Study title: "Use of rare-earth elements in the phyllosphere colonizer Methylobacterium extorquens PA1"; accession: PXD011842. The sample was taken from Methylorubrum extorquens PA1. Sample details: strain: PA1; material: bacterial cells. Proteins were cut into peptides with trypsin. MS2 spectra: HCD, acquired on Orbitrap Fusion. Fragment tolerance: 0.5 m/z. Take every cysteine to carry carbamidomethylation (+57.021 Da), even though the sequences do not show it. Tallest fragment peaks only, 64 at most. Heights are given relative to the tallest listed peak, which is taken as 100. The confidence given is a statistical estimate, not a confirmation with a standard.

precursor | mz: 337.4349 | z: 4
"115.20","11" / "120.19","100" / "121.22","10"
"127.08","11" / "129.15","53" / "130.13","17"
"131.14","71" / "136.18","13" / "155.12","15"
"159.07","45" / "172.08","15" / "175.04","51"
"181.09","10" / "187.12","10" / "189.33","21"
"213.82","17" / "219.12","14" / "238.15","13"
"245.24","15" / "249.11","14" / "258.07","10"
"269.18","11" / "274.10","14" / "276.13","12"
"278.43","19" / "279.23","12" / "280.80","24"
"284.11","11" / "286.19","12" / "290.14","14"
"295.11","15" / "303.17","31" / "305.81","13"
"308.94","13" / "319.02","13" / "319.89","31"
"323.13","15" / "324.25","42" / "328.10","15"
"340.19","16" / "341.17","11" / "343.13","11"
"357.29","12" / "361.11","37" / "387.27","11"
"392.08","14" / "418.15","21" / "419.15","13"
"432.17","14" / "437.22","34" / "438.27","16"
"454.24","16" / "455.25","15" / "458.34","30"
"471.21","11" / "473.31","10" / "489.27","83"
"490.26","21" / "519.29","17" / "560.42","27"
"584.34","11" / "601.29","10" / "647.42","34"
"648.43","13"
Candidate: KGPGNFVSAADRK
Confidence in the match: 0.99
Formula: C58H95N19O18
Mass error: +0.2 ppm
Matched intensity: 39%
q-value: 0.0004
Precursor neutral mass: 1345.710 Da
Order not fixed by the main ion series: K1-G4, R12-K13
Fragment matches: 120.19 imm F | 129.15 y1-H2O | 286.19 y2-NH3 | 303.17 y2 | 323.13 b4-NH3 | 324.25 y6++ | 340.19 b4 | 418.15 y3 | 437.22 b5-NH3 | 454.24 b5 | 489.27 y4 | 490.26 y4 isotope | 560.42 y5 | 601.29 b6 | 647.42 y6 | 648.43 y6 isotope